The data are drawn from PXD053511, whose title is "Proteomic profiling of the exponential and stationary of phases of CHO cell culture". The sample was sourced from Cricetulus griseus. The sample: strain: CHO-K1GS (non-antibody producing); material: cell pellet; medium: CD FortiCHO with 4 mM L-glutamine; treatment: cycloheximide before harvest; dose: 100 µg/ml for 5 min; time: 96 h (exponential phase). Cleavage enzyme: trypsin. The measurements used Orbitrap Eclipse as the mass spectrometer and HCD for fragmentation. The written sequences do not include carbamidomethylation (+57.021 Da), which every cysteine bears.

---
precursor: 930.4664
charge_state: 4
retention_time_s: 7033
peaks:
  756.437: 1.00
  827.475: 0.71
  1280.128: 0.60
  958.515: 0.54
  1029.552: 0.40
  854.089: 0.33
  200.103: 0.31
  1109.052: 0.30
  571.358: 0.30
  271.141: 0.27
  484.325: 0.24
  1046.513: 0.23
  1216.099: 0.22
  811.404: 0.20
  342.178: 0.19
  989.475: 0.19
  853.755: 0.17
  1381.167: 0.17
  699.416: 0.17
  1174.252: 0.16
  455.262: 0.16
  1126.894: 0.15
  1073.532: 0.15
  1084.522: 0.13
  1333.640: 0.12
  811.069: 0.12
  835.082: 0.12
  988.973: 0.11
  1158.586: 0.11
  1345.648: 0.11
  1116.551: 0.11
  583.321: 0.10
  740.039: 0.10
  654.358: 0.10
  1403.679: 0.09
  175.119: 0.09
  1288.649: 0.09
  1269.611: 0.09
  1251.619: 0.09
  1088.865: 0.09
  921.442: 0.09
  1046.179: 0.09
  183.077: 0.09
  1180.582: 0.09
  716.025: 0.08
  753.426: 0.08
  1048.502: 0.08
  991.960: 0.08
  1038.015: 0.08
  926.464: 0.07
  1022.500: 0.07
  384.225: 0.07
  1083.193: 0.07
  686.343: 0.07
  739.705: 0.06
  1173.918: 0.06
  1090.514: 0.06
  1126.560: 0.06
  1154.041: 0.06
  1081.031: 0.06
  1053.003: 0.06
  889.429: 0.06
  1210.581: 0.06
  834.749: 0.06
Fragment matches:
175.119 → y1 +R
484.325 → y4 +PVL
571.358 → y5 +S
699.416 → y6 +Q
756.437 → y7 +G
827.475 → y8 +A
958.515 → y9 +M
1029.552 → y10 +A
1288.649 → y13 +AGM
991.960 → y21++
1048.502 → y22++ +L
1269.611 → y27++
1333.640 → y28++ +Q
200.103 → b2 +AQ
271.141 → b3 +A
342.178 → b4 +A
455.262 → b5 +L
583.321 → b6 +Q
654.358 → b7 +A
753.426 → b8 +V
183.077 → b2-NH3
384.225 → QAAL internal
Best candidate: AQAALQAVNSVQSGNLALAASAAAVDAGMAMAGQSPVLR plus a calcium ion in place of two protons (+37.947 Da), site not determined, 0.90
Precursor neutral mass: 3717.836 Da